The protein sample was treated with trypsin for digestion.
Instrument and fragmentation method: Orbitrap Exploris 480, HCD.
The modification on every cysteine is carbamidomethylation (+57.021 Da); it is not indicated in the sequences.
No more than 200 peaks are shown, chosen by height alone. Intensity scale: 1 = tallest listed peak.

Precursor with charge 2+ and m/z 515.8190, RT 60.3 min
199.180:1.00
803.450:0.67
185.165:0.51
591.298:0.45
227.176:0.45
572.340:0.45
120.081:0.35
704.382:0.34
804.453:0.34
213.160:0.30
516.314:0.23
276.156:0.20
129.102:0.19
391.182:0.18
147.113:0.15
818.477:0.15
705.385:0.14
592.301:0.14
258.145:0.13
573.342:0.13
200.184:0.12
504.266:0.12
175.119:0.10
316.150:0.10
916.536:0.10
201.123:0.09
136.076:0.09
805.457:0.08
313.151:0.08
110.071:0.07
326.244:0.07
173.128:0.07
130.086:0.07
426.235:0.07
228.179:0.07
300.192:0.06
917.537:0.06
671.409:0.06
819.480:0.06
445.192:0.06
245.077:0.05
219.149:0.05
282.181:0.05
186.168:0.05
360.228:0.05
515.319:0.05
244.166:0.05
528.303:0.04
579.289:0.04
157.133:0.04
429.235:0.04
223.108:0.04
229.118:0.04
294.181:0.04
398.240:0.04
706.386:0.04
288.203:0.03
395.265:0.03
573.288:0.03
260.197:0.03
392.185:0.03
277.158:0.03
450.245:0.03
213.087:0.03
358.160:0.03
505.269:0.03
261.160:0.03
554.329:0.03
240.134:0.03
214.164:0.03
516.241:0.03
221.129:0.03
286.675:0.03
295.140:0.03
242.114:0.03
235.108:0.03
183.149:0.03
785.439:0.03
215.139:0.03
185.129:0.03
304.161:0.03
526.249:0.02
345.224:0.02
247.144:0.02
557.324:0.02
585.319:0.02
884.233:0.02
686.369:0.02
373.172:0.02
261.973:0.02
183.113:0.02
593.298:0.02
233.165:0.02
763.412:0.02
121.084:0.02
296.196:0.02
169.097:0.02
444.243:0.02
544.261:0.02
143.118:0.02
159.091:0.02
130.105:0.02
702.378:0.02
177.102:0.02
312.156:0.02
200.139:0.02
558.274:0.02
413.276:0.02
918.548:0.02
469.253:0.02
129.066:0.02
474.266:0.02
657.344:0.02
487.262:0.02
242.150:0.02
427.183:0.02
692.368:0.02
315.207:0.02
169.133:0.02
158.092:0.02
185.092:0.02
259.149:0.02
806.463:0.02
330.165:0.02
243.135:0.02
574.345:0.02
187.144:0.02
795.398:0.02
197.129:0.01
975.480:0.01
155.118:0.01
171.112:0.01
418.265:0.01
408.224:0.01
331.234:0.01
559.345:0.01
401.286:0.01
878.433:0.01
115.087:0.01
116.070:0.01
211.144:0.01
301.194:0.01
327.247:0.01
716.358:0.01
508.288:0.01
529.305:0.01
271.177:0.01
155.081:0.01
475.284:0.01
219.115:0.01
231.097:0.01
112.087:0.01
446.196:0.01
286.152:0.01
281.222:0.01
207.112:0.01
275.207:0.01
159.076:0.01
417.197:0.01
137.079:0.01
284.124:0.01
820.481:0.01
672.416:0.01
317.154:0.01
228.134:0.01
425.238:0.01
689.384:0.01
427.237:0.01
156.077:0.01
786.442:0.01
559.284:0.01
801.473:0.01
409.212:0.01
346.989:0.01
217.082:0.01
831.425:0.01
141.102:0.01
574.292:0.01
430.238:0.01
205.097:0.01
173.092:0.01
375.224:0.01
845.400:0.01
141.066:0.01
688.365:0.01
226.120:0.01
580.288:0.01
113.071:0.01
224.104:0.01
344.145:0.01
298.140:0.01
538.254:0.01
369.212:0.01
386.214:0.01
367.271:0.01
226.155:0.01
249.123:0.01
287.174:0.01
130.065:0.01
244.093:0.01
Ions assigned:
| m/z | ion |
|---|---|
| 199.180 | a2 |
| 803.450 | y7 |
| 185.165 | int. IV-CO |
| 591.298 | y5 |
| 227.176 | b2 |
| 704.382 | y6 |
| 804.453 | y7 iso1 |
| 213.160 | int. IV |
| 276.156 | y2 |
| 129.102 | y1-H2O |
| 391.182 | y3 |
| 147.113 | y1 |
| 705.385 | y6 iso1 |
| 592.301 | y5 iso1 |
| 258.145 | y2-H2O |
| 200.184 | a2 iso1 |
| 504.266 | y4 |
| 316.150 | int. SLD |
| 916.536 | y8 |
| 201.123 | int. IS |
| 805.457 | y7 iso2 |
| 326.244 | b3 |
| 173.128 | int. IS-CO |
| 130.086 | y1-NH3 |
| 228.179 | b2 iso1 |
| 300.192 | int. VIS |
| 917.537 | y8 iso1 |
| 445.192 | int. SLDE |
| 245.077 | int. DE |
| 282.181 | int. VIS-H2O |
| 186.168 | int. IV-CO iso1 |
| 429.235 | int. ISLD |
| 229.118 | int. LD |
| 706.386 | y6 iso2 |
| 573.288 | y5-H2O |
| 392.185 | y3 iso1 |
| 277.158 | y2 iso1 |
| 358.160 | int. LDE |
| 505.269 | y4 iso1 |
| 214.164 | int. IV iso1 |
| 785.439 | y7-H2O |
| 686.369 | y6-H2O |
| 373.172 | y3-H2O |
| 183.113 | int. IS-H2O |
| 130.105 | y1-H2O iso1 |
| 413.276 | int. IVIS |
| 918.548 | y8 iso2 |
| 259.149 | y2-H2O iso1 |
| 806.463 | y7 iso3 |
| 301.194 | int. VIS iso1 |
| 327.247 | b3 iso1 |
| 446.196 | int. SLDE iso1 |
| 317.154 | int. SLD iso1 |
| 786.442 | y7-H2O iso1 |
| 217.082 | int. DE-CO |
| 574.292 | y5-H2O iso1 |
| 430.238 | int. ISLD iso1 |
| 298.140 | int. SLD-H2O |
Candidate: IIVISLDEK picked at isotope +1, 90%
Chemical formula: C47H84N10O15; Precursor neutral mass: 1029.623 Da (M+1 peak); Residues whose order the peaks leave open: none